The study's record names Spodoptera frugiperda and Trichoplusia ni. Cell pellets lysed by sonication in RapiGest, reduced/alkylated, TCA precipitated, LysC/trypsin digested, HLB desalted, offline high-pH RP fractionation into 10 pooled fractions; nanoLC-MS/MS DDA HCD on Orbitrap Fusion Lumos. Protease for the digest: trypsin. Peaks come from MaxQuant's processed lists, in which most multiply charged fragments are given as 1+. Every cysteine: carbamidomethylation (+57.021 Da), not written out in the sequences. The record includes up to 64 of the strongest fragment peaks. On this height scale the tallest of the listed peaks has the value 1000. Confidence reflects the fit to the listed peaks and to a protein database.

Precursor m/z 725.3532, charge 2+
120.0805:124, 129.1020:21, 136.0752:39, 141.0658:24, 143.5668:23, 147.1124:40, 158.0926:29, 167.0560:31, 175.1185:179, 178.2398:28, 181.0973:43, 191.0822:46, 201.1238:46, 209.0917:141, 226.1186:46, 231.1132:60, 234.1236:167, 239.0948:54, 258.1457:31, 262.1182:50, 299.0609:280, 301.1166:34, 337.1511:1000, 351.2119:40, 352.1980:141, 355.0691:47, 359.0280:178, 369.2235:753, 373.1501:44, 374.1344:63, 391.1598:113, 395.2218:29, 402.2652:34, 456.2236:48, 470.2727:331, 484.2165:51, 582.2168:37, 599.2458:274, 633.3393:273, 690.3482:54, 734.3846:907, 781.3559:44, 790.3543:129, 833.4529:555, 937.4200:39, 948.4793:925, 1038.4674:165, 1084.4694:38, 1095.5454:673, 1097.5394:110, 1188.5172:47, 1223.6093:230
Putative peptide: EPQFDVTYTPPR
Certainty: 99%
Monoisotopic mass: 1448.6936 Da
Precursor mass error: -1.2 ppm
Bond coverage: 9 of 11
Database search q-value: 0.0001
From protein: Sterol regulatory element-binding protein 1 (LOC113508333, A0A7E5X1P5)
Species: Trichoplusia ni
Precursor neutral mass: 1448.692 Da
Residues whose order the peaks leave open: E1-P2
Ion assignments: 175.1185 is y1 | 369.2235 is y3 | 470.2727 is y4 | 633.3393 is y5 | 734.3846 is y6 | 833.4529 is y7 | 948.4793 is y8 | 1095.5454 is y9 | 1223.6093 is y10 | 158.0926 is y1-NH3 | 351.2119 is y3-H2O | 352.1980 is y3-NH3 | 209.0917 is b2-H2O | 337.1511 is b3-H2O | 484.2165 is b4-H2O | 599.2458 is b5-H2O | 201.1238 is int VT | 226.1186 is int PQ | 391.1598 is int QFD | 120.0805 is Imm-F | 136.0752 is Imm-Y